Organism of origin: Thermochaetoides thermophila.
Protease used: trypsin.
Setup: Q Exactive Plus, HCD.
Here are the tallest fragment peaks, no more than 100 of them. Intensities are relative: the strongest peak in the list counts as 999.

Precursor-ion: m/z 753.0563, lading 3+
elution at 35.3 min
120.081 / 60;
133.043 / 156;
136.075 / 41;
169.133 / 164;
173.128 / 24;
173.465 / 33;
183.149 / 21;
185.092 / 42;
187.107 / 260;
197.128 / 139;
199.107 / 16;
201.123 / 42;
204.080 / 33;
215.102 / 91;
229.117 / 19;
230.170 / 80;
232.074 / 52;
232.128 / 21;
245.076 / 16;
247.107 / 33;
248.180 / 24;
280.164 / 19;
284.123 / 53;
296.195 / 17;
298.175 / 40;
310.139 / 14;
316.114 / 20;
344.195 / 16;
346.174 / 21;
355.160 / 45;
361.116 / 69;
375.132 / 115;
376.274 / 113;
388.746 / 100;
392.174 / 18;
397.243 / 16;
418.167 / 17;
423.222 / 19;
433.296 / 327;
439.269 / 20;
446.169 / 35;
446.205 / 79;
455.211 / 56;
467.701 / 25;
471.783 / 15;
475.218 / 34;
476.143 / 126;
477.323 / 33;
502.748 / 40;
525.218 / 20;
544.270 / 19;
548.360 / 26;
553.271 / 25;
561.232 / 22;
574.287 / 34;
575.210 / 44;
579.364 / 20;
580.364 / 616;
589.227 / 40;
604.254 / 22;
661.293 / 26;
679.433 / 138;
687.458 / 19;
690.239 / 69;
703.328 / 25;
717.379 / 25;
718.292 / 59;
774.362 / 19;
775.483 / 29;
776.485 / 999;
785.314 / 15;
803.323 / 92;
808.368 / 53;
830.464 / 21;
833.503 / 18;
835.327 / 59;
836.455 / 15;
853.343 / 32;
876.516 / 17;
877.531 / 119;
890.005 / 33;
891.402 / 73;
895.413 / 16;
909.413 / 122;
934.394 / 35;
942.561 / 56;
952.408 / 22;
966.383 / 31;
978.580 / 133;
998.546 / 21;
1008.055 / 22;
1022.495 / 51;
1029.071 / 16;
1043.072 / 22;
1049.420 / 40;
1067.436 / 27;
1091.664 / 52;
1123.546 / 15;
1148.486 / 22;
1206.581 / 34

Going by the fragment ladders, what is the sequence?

The precursor ion at m/z 753.0563 carries charge 3+, so its neutral mass is 2256.147 Da.

From the C-terminus, the y series, with water plus one proton (19.018) as its origin:
y1 376.274: +357.256 = K(+229.16)
y2 433.296: +57.022 = G
y3 580.364: +147.068 = F
y4 679.433: +99.069 = V
y5 776.485: +97.052 = P
y6 877.531: +101.046 = T
y7 978.580: +101.049 = T
y8 1091.664: +113.084 = L/I
Whole peptide (MH+) minus the last y ion: 1165.49 = an open gap

Starting from a proton (1.007), the b series reads from the N-terminus:
b2 215.102: +214.095 = a gap, perhaps D + V
b3 375.132: +160.030 = C(+57.02)
b4 446.169: +71.037 = A
b5 575.210: +129.041 = E
b6 690.239: +115.029 = D
b7 803.323: +113.084 = L/I
b8 966.383: +163.060 = Y
b9 1067.436: +101.053 = T

Joining the ladders at b 1067.436 and y 1091.664: 99.06 = V

The steps fix {214.095}C[+57.0215]AEDLYTVLTTPVFGK[+229.1629], where a mass stands for residues that they leave open. L is written for L/I.

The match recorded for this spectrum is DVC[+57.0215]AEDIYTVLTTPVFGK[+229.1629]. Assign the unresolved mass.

DV accounts for the 214.095 gap (calc. 214.095).
Total: 2256.155 Da calculated, 2256.147 Da from the precursor.

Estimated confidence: 99%
Annotated peaks: y_1+ (376.274); y_2+ (433.296); y_3+ (580.364); y_4+ (679.433); y_5+ (776.485); y_5++ (388.746); y_6+ (877.531); y_6++ (439.269); y_7+ (978.580); y_8+ (1091.664); b_2+ (215.102); b_3+ (375.132); b_4+ (446.169); b_5+ (575.210); b_6+ (690.239); b_7+ (803.323); b_8+ (966.383); b_9+ (1067.436); b_7-H2O+ (785.314); b_9-H2O+ (1049.420); b_10-H2O+ (1148.486); a_2+ (187.107); internal-PV-CO (169.133); internal-TV-CO (173.128); internal-PV (197.128); internal-TP (199.107); internal-TV (201.123); internal-C[+57.0215]A-CO (204.080); internal-DI (229.117); internal-C[+57.0215]A (232.074); internal-ED (245.076); internal-TPV-H2O (280.164); internal-TPV (298.175); internal-AED (316.114); internal-PVF (344.195); internal-C[+57.0215]AE (361.116); internal-C[+57.0215]AED (476.143); imm F (120.081); imm C(cam) (133.043); imm Y (136.075); intact tag (230.170)